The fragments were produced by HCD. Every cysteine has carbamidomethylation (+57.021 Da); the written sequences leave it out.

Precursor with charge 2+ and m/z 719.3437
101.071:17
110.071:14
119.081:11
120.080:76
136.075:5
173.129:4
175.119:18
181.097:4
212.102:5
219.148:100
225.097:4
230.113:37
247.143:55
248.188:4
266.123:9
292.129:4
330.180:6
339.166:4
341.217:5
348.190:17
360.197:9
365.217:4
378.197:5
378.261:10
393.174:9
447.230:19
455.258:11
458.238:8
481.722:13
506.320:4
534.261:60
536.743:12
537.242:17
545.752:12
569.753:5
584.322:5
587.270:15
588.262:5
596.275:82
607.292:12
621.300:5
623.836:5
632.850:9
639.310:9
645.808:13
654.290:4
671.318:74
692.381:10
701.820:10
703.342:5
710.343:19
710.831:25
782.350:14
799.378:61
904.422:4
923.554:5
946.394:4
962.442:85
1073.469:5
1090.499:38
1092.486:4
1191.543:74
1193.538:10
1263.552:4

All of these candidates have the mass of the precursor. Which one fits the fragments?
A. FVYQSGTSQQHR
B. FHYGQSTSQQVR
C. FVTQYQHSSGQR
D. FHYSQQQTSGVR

Answer: C
Count of matched b and y ions: 6 for A, 3 for B, 17 for C and 3 for D.

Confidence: very strong, 99%
Assignments: 101.071 immonium Q; 110.071 immonium H; 120.080 immonium F; 136.075 immonium Y; 175.119 y1; 212.102 int TQ-H2O; 219.148 a2; 225.097 int HS; 230.113 int TQ; 247.143 b2; 266.123 int QH; 292.129 int QY; 330.180 b3-H2O; 348.190 b3; 360.197 y3; 393.174 int TQY; 447.230 y4; 458.238 b4-H2O; 481.722 y8^2; 534.261 y5; 536.743 y9-H2O^2; 537.242 y9-NH3^2; 545.752 y9^2; 587.270 y10-H2O^2; 596.275 y10^2; 621.300 b5-H2O; 639.310 b5; 645.808 y11^2; 654.290 y6-NH3; 671.318 y6; 710.343 parent-H2O^2; 710.831 parent-NH3^2; 782.350 y7-NH3; 799.378 y7; 904.422 b7; 962.442 y8; 1073.469 y9-NH3; 1090.499 y9; 1191.543 y10